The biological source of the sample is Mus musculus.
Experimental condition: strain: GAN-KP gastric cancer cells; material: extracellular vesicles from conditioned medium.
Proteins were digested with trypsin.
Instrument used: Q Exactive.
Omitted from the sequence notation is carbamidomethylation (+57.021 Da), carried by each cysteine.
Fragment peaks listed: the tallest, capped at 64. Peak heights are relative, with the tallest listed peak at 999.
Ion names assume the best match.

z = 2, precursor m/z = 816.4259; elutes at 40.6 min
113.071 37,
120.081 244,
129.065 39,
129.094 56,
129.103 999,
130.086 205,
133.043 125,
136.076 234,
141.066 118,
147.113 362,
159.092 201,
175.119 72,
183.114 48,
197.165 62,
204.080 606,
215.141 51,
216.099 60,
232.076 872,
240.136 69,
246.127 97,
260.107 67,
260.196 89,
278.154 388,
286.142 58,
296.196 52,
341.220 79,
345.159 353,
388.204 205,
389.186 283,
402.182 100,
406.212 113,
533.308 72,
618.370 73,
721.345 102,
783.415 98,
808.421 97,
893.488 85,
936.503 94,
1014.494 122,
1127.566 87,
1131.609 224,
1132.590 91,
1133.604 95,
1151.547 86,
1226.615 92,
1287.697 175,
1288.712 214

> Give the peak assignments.
  147.11 y1 +K
  278.15 y2 +M
  406.21 y3 +Q
  618.37 y5 +LV
  893.49 y7 +FQ
  1131.61 y9 +TH
  1287.70 y11 +GV
  232.08 b2 +CA
  345.16 b3 +I
  402.18 b4 +G
  1014.49 b9
  1127.57 b10 +L
  1226.62 b11 +V
  129.10 y1-H2O
  130.09 y1-NH3
  388.20 y3-H2O
  389.19 y3-NH3
  721.35 b7-H2O
  133.04 a1
  204.08 a2
  260.11 QM internal
  341.22 QLV internal
  120.08 F immonium

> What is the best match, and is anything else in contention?
1. CAIGVTHFQLVQMK 0.99

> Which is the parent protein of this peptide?
Golgi apparatus protein 1 (Glg1, Q61543), residues 730 to 743.

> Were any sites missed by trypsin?
The peptide contains none.

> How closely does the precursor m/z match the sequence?
Calculated m/z: 816.4235; error: +3.0 ppm.

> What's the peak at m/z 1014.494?
At m/z 1014.494 the ion is b9, which denotes the first 9 residues (CAIGVTHFQ), charge 1+.